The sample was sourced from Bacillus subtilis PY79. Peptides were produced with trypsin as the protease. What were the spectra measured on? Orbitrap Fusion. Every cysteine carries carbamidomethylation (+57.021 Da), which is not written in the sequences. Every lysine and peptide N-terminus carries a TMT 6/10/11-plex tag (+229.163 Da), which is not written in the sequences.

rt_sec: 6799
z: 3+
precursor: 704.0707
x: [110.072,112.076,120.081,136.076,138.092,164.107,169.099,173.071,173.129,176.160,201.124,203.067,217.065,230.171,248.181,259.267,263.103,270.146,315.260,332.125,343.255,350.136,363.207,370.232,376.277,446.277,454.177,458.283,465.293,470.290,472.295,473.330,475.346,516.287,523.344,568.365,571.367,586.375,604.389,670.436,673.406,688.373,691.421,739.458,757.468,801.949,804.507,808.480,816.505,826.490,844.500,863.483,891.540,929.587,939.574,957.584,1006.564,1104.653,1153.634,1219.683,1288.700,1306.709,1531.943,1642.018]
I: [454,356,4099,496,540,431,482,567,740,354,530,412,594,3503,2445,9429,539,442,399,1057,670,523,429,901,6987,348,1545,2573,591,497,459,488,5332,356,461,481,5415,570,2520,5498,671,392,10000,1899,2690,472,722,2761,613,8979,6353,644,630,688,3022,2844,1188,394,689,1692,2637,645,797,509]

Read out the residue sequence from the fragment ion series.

The precursor at m/z 704.0707 with charge 3+ has a neutral mass of 2109.190 Da.

y-ion ladder, read starting at the C-terminus, from H2O plus a proton (19.018):
y1 376.277: +357.259 = K(+229.16)
y2 475.346: +99.069 = V
y3 604.389: +129.043 = E
y4 691.421: +87.032 = S
y5 804.507: +113.086 = L/I
y6 891.540: +87.033 = S
y7 1006.564: +115.024 = D
y8 1153.634: +147.070 = F
The gap from the last y ion to the whole peptide (MH+) is 956.56, which corresponds to unidentified residues

From a start of one proton (1.007), the b ions read from the N-terminal end:
b1 343.255: +342.248 = L/I with the terminal +229.16
b2 458.283: +115.028 = D
b3 571.367: +113.084 = L/I
b4 670.436: +99.069 = V
b5 757.468: +87.032 = S
b6 844.500: +87.032 = S
b7 957.584: +113.084 = L/I
b8 1104.653: +147.069 = F
b9 1219.683: +115.030 = D
b10 1306.709: +87.026 = S

The peptide IDLVSSIFDSISEVK is the match, with a theoretical mass of 2109.197 Da. The ladders do not distinguish L from I.

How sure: 99%
Peak identities:
y4	691.421
b6-H2O	826.490
y1	376.277
b6	844.500
b4	670.436
b3	571.367
y2	475.346
F immonium	120.081
intact tag	230.171
b7-H2O	939.574
b7	957.584
b5	757.468
b10-H2O	1288.700
b2	458.283
y3	604.389
b5-H2O	739.458
b9	1219.683
y7	1006.564
int(FDS-H2O)	332.125
int(SI-CO)	173.129
y5	804.507
y8	1153.634
a7	929.587
y4-H2O	673.406
b1	343.255
b10	1306.709
y6	891.540
a6	816.505
y3-H2O	586.375
int(FD)	263.103
int(SI)	201.124
int(FDS)	350.136
int(DS)	203.067
a1	315.260
b8	1104.653
y6²⁺	446.277